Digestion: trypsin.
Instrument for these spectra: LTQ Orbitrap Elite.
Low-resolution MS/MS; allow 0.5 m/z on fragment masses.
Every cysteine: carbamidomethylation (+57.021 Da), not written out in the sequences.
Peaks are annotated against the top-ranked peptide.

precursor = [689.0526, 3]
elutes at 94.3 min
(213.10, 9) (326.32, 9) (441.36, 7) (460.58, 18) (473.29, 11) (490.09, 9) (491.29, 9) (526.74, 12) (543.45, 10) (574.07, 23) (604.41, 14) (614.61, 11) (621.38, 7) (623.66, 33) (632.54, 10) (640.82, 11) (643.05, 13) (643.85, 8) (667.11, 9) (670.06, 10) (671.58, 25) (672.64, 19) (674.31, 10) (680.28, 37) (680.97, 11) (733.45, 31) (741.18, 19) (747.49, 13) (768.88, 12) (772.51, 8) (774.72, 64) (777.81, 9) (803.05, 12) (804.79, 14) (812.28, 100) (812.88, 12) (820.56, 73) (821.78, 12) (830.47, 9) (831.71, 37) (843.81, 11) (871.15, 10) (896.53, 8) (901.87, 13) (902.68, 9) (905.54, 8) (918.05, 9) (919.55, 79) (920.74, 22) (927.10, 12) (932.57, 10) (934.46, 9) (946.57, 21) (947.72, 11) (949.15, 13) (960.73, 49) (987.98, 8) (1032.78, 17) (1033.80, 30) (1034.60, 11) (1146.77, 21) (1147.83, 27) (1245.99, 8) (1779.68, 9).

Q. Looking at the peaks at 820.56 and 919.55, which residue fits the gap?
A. Taking the difference yields 98.99, in agreement with valine (V), residue mass 99.07.

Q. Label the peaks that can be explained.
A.
b2 213.10
b3 326.32
y8++ 460.58
b4 473.29
y5 604.41
b11-H2O++ 614.61
y11-H2O++ 621.38
b11++ 623.66
b12++ 667.11
y6 733.45
y13++ 768.88
y7 820.56
b16-H2O++ 901.87
y8 919.55
y16++ 927.10
y9 1032.78
b9 1033.80
b9 isotope 1034.60
b10 1146.77
b11 1245.99

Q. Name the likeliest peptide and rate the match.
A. VLLFGEFNLIVSENPFVK, 99%

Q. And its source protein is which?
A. Mitochondrial SSU ribosomal protein (Tb11.02.0130, Q386Q7), residues 420 to 437.

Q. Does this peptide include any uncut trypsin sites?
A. Count: 0.